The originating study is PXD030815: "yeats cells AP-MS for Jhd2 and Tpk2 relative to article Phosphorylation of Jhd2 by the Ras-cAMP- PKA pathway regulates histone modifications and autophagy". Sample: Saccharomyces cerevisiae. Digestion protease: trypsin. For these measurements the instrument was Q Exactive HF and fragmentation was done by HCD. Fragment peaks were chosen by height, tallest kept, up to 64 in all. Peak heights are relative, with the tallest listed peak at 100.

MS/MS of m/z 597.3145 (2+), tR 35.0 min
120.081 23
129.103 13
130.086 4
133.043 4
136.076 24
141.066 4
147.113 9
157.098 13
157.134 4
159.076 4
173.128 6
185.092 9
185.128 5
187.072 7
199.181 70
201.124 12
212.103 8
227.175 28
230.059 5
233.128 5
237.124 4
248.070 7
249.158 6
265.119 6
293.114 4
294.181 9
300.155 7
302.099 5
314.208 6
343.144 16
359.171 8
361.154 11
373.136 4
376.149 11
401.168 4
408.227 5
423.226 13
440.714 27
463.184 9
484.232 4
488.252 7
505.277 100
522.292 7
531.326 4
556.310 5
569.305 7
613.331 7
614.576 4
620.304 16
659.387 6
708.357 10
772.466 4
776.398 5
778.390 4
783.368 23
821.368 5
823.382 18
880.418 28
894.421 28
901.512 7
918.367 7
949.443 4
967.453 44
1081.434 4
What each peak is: y1 at 147.113; y2 at 294.181; y3 at 408.227; y4 at 505.277; y5 at 620.304; y6 at 783.368; y7 at 880.418; y7^2+ at 440.714; y8 at 967.453; y8^2+ at 484.232; b2 at 227.175; b3 at 314.208; y1-18 at 129.103; y1-17 at 130.086; y4-17 at 488.252; y8-18 at 949.443; b5-18 at 556.310; a2 at 199.181; internal SP-28 at 157.098; internal IS-28 at 173.128; internal SP at 185.092; internal IS at 201.124; internal PN at 212.103; internal PNF at 359.171; internal PYD at 376.149; internal SPYD at 463.184; immonium F at 120.081; immonium Y at 136.076
Proposed sequence: LISPYDPNFK (confidence 99%)
Elemental formula: C57H84N12O16
Calculated monoisotopic mass: 1192.6128 Da
From protein: Histone demethylase JHD2 (JHD2, P47156)
Measured neutral mass: 1192.614 Da